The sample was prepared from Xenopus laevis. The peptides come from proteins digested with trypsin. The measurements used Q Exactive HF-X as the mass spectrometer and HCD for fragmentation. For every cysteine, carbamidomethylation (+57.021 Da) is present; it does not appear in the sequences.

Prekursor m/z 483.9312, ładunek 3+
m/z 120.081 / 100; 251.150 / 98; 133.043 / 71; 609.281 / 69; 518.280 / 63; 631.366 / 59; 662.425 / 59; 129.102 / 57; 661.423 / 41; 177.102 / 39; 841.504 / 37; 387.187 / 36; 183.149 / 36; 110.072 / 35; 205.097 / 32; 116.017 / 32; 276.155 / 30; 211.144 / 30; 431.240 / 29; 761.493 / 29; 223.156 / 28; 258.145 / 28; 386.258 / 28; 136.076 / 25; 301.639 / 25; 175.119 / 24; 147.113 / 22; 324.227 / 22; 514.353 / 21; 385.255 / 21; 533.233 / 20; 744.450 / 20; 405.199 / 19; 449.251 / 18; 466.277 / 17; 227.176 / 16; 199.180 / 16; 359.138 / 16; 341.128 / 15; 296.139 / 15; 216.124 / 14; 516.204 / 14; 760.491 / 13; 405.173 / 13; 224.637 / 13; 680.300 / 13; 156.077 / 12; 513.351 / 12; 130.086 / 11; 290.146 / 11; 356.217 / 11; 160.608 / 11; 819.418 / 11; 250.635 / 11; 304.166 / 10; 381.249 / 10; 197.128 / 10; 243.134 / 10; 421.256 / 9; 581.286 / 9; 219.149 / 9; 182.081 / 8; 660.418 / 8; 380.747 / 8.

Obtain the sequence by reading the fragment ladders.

Precursor at m/z 483.9312 and 3+, hence neutral mass 1448.772 Da.

The y series goes from the C-terminus, and its starting value is water plus a proton (19.018):
y1 147.113: +128.095 = K
y2 276.155: +129.042 = E
y3 405.199: +129.044 = E
y4 518.280: +113.081 = L/I
y5 631.366: +113.086 = L/I
y6 744.450: +113.084 = L/I
y7 841.504: +97.054 = P
Remainder from the last y ion to MH+: 608.28 = a gap of unknown composition

Beginning at a proton (1.007), read the b ions from the N-terminus:
b2 251.150: +250.143 = perhaps H + L/I (order unknown)
b4 449.251: +198.101 = perhaps P + T (order unknown)
b5 609.281: +160.030 = C(+57.02)
b7 819.418: +210.137 = perhaps L/I + P (order unknown)

What the steps support is <250.143><198.101>CPLLLEEK; they leave the rest open. L stands for leucine or isoleucine, which have the same mass.

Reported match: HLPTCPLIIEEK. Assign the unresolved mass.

HL weighs 250.143, for the gap of 250.143.
PT weighs 198.100, for the gap of 198.101.
Its calculated mass is 1448.770 Da, and the precursor gives 1448.772.

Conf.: 0.99
Explained peaks:
147.113  y1
276.155  y2
405.199  y3
518.280  y4
631.366  y5
744.450  y6
841.504  y7
421.256  y7^2
251.150  b2
449.251  b4
609.281  b5
819.418  b7
129.102  y1-H2O
130.086  y1-NH3
258.145  y2-H2O
387.187  y3-H2O
431.240  b4-H2O
216.124  b4-H2O^2
296.139  b5-H2O^2
223.156  a2
581.286  a5
324.227  int(PLI)
341.128  int(PTC-H2O)
356.217  int(IIE)
359.138  int(PTC)
110.072  immonium H
133.043  immonium C(cam)